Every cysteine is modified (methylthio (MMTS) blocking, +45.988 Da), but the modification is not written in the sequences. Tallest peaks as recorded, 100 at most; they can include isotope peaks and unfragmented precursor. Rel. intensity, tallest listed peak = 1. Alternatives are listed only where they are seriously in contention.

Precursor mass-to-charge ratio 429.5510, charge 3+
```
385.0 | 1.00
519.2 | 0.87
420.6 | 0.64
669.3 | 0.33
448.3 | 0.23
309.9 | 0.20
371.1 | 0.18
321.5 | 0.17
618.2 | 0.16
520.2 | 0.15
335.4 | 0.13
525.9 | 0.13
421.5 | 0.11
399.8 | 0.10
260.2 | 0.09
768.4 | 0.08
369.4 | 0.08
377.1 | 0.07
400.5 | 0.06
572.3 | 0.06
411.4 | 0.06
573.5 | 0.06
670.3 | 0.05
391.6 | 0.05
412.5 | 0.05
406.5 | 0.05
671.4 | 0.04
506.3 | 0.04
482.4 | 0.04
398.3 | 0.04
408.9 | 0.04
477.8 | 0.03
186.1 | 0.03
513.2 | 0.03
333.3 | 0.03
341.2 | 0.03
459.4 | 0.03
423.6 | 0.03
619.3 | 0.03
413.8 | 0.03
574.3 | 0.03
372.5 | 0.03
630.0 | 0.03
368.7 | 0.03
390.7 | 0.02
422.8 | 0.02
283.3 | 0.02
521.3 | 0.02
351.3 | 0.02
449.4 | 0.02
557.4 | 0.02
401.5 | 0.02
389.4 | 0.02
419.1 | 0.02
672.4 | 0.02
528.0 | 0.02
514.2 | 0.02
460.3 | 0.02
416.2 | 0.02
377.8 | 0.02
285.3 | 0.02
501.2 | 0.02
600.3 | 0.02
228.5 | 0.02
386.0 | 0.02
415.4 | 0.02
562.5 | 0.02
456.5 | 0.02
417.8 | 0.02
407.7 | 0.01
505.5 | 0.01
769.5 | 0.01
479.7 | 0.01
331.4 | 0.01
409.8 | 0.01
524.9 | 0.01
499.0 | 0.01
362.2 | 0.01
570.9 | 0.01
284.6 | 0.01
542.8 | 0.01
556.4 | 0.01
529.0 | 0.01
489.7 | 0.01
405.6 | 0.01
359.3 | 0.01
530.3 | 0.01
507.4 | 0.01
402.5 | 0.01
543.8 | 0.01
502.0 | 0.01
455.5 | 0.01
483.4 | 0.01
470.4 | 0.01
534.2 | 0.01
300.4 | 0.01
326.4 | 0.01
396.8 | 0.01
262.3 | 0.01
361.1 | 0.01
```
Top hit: THLPGYVADADK
Confidence in the match: near certain, 99%
Other contenders: none
Mods: none
Chemical formula: C57H87N15O19
Matched intensity: 62%
Cleavages seen: 6 of 11
Protein: Peroxiredoxin-5 (BEMITA_LOCUS13945, A0A9P0AQ96)
Location: 101-112
Organism: Bemisia tabaci
Neutral mass: 1285.631 Da
Interpreted peaks: y4 at 448.3, y5 at 519.2, y5^2 at 260.2, y6 at 618.2, y6^2 at 309.9, b5 at 506.3, b6 at 669.3, b6^2 at 335.4, b7 at 768.4, b7^2 at 385.0, b8^2 at 420.6, b9^2 at 477.8, b10^2 at 513.2, b5 iso1 at 507.4, y5 iso1 at 520.2, y6 iso1 at 619.3, b6 iso1 at 670.3, b7 iso1 at 769.5

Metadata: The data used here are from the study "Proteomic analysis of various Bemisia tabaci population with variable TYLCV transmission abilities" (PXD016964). The material is from Bemisia tabaci. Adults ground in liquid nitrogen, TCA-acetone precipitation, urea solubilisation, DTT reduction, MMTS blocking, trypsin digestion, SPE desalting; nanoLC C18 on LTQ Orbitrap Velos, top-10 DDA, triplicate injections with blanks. Enzymatic digestion was performed using trypsin. MS/MS acquired on LTQ Orbitrap Velos. Fragment tolerance: 0.5 m/z.